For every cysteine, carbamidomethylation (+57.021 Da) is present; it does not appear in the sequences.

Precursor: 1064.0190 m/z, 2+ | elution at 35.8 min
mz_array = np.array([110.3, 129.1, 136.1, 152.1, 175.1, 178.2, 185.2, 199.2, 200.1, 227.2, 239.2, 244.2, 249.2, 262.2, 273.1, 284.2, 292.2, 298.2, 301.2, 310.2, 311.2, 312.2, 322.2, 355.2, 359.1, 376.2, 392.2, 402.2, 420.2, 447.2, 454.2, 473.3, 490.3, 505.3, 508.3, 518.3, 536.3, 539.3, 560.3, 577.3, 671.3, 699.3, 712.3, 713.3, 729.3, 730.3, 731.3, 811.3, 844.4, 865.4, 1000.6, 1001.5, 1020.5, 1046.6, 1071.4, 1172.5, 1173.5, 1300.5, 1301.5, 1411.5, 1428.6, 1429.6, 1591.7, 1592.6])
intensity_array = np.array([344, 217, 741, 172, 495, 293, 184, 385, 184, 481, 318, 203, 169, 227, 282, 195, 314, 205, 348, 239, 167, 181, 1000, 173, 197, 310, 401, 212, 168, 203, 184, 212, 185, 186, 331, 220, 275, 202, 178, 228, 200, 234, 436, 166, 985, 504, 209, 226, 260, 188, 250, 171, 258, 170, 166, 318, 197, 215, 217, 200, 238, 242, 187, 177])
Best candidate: LLATHYQQTNLDW[Trp->Kynurenin]YNSR
Certainty: 90%
Modifications: oxidation to kynurenine on W13 | Elemental formula: C94H139N27O30 | Error: +2.5 ppm | Explained intensity: 53% | Bond coverage: 13 of 16 | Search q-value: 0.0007 | Protein match: LPS-assembly protein LptD (lptD, Q8XA13) | Taxon: Escherichia coli | Observed mass: 2126.023 Da | Residues whose order the peaks leave open: T4-H5, N10-L11
Fragment annotation:
y1	175.1
y2	262.2
y3	376.2
y4	539.3
y5	729.3
y6	844.4
y8	1071.4
y9	1172.5
y10	1300.5
y11	1428.6
y12	1591.7
b2	227.2
b3	298.2
b5	536.3
b6	699.3
y2-H2O	244.2
y3-NH3	359.1
y5-NH3	712.3
b5-H2O	518.3
a2	199.2
a5	508.3
a6	671.3
immonium H	110.3
immonium Y	136.1
y5-NH3 iso1	713.3
y5 iso1	730.3
y9 iso1	1173.5
y10 iso1	1301.5
y11 iso1	1429.6
y12 iso1	1592.6

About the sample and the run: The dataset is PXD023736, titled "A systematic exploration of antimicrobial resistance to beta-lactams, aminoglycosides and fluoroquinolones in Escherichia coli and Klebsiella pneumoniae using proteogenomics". organism=Escherichia coli. Proteins were proteolysed with trypsin. Mass spectrometer: Orbitrap Fusion Lumos. Fragmentation method: HCD. Fragments were measured at unit resolution, so match them within 0.5 m/z.